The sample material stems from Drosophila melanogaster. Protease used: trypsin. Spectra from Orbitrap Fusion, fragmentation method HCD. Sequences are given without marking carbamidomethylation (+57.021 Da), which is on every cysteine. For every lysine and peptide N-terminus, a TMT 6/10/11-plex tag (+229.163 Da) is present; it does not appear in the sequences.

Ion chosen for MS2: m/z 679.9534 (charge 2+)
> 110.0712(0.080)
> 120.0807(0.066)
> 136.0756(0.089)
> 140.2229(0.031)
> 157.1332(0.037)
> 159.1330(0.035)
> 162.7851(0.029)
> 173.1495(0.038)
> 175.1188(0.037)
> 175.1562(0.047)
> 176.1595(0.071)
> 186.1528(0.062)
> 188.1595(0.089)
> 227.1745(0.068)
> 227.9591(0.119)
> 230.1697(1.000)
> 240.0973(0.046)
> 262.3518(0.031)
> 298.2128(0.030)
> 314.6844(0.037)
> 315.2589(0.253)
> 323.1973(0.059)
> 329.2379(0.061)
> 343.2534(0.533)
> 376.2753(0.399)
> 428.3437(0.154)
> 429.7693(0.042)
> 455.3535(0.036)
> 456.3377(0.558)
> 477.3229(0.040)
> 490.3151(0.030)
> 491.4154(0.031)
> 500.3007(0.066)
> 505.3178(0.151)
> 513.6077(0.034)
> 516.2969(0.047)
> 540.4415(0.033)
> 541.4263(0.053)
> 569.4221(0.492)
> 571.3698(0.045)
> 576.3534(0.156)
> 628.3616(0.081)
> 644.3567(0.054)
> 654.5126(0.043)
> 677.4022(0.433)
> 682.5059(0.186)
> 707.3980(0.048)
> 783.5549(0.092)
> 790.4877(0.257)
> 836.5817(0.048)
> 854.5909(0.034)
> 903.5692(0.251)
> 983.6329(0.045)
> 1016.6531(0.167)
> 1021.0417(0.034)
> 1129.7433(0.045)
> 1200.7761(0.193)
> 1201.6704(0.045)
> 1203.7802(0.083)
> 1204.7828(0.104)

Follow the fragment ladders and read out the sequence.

Precursor at m/z 679.9534 and 2+, hence neutral mass 1357.892 Da.

Beginning at water plus a proton (19.018), read the y ions from the C-terminus:
y1 376.2753: +357.2575 = K(+229.16)
y2 505.3178: +129.0425 = E
y3 576.3534: +71.0356 = A
y4 677.4022: +101.0488 = T
y5 790.4877: +113.0855 = L/I
y6 903.5692: +113.0815 = L/I
y7 1016.6531: +113.0839 = L/I
From the last y ion to the intact peptide (MH+): 342.25 = L/I with the terminal +229.16

b ladder as read from the N-terminus, with a proton (1.007) as the base:
b1 343.2534: +342.2461 = L/I with the terminal +229.16
b2 456.3377: +113.0843 = L/I
b3 569.4221: +113.0844 = L/I
b4 682.5059: +113.0838 = L/I
b5 783.5549: +101.0490 = T
b6 854.5909: +71.0360 = A
b7 983.6329: +129.0420 = E
Subtract the last b ion from the whole peptide (MH+, less water): 357.26 = K(+229.16)

Record: peptide LILITAEK, matched; mass 1357.895 Da, calculated. Telling L from I takes more than these masses.

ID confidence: 0.99
Peak identities: 230.17 [cleaved tag]; 456.34 [b2]; 343.25 [b1]; 569.42 [b3]; 677.40 [y4]; 376.28 [y1]; 790.49 [y5]; 315.26 [a1]; 903.57 [y6]; 682.51 [b4]; 1016.65 [y7]; 576.35 [y3]; 428.34 [a2]; 505.32 [y2]; 783.55 [b5]; 227.17 [internal IL]; 541.43 [a3]; 836.58 [b6-H2O]; 983.63 [b7]; 654.51 [a4]; 854.59 [b6]